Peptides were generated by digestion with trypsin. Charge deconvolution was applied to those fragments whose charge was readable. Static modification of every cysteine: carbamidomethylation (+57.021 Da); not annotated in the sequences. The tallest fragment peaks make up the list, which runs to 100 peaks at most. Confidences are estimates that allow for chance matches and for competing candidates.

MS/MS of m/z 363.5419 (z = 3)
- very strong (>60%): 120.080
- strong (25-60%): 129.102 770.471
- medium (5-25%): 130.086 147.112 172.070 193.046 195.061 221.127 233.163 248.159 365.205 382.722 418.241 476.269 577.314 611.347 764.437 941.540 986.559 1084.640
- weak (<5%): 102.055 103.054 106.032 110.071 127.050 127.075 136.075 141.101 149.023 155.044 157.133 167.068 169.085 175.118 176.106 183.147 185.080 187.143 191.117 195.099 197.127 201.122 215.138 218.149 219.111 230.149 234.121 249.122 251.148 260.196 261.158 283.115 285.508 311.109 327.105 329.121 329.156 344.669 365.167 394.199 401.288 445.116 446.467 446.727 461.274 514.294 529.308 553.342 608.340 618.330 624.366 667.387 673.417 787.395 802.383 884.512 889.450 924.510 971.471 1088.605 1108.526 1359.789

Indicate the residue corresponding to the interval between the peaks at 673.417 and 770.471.
The step is 97.054; proline (P) has residue mass 97.053 and matches it.

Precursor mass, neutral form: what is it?
The m/z less the proton mass (1.00728), all multiplied by 3, is 1087.604 Da.

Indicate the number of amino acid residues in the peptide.
Residues: 10.

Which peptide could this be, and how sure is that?
* FGNPGEKLVK (0.99)

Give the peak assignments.
120.080 -> immonium F, 770.471 -> y7, 129.102 -> y1-H2O, 147.112 -> y1, 941.540 -> y9, 130.086 -> y1-NH3, 1088.605 -> parent, 624.366 -> internal PGEKLV, 924.510 -> y9-NH3, 673.417 -> y6, 884.512 -> y8, 102.055 -> immonium E

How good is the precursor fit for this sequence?
The calculated m/z equals 363.5415; accordingly, the error equals +1.2 ppm.

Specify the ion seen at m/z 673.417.
The peak at m/z 673.417 comes from y6, that is, the last 6 residues (GEKLVK), charge 1+.

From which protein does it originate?
Probable ATP-dependent RNA helicase DDX5 (DDX5, P17844, Homo sapiens), residues 34 to 43; the same sequence is also encoded elsewhere (other genes: 2).